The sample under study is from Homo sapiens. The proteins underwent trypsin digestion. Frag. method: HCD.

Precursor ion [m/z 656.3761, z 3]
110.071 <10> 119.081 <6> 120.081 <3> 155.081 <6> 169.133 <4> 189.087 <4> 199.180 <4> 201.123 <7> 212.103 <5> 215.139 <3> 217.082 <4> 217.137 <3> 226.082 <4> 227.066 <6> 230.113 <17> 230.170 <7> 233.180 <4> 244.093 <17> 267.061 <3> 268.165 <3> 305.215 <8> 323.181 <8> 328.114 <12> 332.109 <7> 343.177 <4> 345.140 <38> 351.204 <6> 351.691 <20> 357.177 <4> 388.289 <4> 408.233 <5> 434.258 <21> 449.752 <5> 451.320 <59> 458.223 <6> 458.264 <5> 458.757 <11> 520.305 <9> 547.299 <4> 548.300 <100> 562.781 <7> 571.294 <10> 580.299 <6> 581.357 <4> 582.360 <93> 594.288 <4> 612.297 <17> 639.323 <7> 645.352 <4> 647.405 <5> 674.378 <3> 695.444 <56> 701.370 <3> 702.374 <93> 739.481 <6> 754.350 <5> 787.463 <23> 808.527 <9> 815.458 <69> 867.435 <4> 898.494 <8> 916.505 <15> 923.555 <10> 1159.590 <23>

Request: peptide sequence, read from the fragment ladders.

With a charge of 3+, the precursor at m/z 656.3761 amounts to 1966.106 Da as a neutral molecule.

We read the y series from the C-terminus, starting from water plus a proton (19.018):
y1 451.320: +432.302 = K(+304.21)
y2 582.360: +131.040 = M
y3 695.444: +113.084 = L/I
y4 808.527: +113.083 = L/I
y5 923.555: +115.028 = D
Last y ion to whole peptide (MH+): 1043.56 = a gap (residues unknown)

Reading the b ions from the N-terminus, with a proton (1.007) as the start:
b1 434.258: +433.251 = E with the terminal +304.21
b2 548.300: +114.042 = N
b3 645.352: +97.052 = P
b4 702.374: +57.022 = G
b5 815.458: +113.084 = L/I
b6 916.505: +101.047 = T
b8 1159.590: +243.085 = a gap that fits D + Q, or E + N, or G + W (order open)

The complement of y 923.555 lies 128.06 from b 916.505: Q

With a calculated mass of 1966.105 Da, (tmtpro)-ENPGLTQDIIMK(tmtpro) is the matched peptide. The steps do not tell L from I, so the letters chosen there are not shown by the ladders.

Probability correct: 0.99
Ion assignments: 155.08 is int(PG) | 212.10 is int(NP) | 215.14 is int(LT) | 230.11 is int(TQ) | 244.09 is int(QD) | 268.17 is int(PGL) | 305.22 is intact tag | 345.14 is int(TQD) | 357.18 is int(QDI) | 434.26 is b1 | 451.32 is y1 | 458.22 is int(LTQD) | 520.31 is a2 | 548.30 is b2 | 582.36 is y2 | 612.30 is int(PGLTQD) | 645.35 is b3 | 674.38 is a4 | 695.44 is y3 | 702.37 is b4 | 787.46 is a5 | 808.53 is y4 | 815.46 is b5 | 898.49 is b6-H2O | 916.51 is b6 | 923.56 is y5 | 1159.59 is b8